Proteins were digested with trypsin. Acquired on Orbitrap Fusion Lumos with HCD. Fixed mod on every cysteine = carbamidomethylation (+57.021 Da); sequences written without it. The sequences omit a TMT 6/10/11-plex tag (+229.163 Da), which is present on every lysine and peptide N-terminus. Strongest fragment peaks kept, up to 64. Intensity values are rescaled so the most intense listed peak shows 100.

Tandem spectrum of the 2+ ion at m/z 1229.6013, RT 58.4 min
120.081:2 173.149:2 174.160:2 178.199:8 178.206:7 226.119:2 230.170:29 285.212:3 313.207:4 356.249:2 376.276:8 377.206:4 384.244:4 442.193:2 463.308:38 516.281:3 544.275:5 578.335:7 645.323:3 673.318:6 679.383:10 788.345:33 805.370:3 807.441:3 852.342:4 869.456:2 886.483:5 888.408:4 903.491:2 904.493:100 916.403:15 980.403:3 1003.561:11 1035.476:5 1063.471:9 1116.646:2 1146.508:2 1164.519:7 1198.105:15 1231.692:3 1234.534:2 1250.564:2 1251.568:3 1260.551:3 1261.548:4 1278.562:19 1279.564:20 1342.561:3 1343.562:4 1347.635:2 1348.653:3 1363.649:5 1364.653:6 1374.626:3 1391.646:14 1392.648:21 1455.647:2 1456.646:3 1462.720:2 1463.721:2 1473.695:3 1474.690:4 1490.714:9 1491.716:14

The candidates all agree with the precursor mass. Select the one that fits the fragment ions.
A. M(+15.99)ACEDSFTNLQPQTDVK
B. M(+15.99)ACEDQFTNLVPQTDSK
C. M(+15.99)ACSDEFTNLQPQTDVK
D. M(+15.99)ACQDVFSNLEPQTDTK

It is B, M(+15.99)ACEDQFTNLVPQTDSK. The number of matched b and y ions is 3 for A, 13 for B, 2 for C and 2 for D.

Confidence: 99%
Labelled peaks: immonium F (120.081), cleaved tag (230.170), y1 (376.276), b1 (377.206), b2-CH4SO (384.244), internal-PQTD (442.193), y2 (463.308), b3-CH4SO (544.275), y3 (578.335), b4-CH4SO (673.318), y4 (679.383), b5-CH4SO (788.345), y5 (807.441), b5 (852.342), y6-H2O (886.483), y6 (904.493), b6-CH4SO (916.403), b6 (980.403), y7 (1003.561), b7-CH4SO (1063.471), y8 (1116.646), b8-CH4SO (1164.519), b9-CH4SO (1278.562), b9-CH4SO+i (1279.564), b9 (1342.561), b9+i (1343.562), b10-CH4SO (1391.646), b10-CH4SO+i (1392.648), b10 (1455.647), b10+i (1456.646), b11-CH4SO (1490.714), b11-CH4SO+i (1491.716)